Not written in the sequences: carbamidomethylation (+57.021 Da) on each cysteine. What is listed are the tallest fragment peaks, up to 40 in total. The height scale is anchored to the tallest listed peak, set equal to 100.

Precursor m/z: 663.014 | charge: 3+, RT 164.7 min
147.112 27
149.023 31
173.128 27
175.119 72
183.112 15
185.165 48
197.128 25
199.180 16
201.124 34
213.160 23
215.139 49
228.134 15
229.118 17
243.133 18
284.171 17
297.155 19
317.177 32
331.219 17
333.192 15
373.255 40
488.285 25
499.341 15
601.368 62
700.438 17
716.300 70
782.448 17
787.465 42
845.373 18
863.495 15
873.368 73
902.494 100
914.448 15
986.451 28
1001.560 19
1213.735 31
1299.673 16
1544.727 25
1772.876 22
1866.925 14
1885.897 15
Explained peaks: 215.139 -> a2 | 147.112 -> y1 | 243.133 -> b2 | 782.448 -> y7 | 284.171 -> y2 | 1299.673 -> y12
Proposed sequence: ELFAAGVTGDMLNSLALHK - 0.90
Modified residues: none; Calculated monoisotopic mass: 1986.0244 Da; Share of listed intensity explained: 12%; Bond coverage: 5 of 18; From protein: Glucose-6-phosphate isomerase (G4VPH5); Location: 439-457; Observed mass: 1986.020 Da; Order not shown by the fragments: E1-L2, F3-V7, T8-L12, N13-L17

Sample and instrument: Organism of origin: Schistosoma mansoni. Experimental condition: material: male posterior third (back end); time: adult, 45 days after mouse infection; sex: male. The protein sample was treated with trypsin for digestion.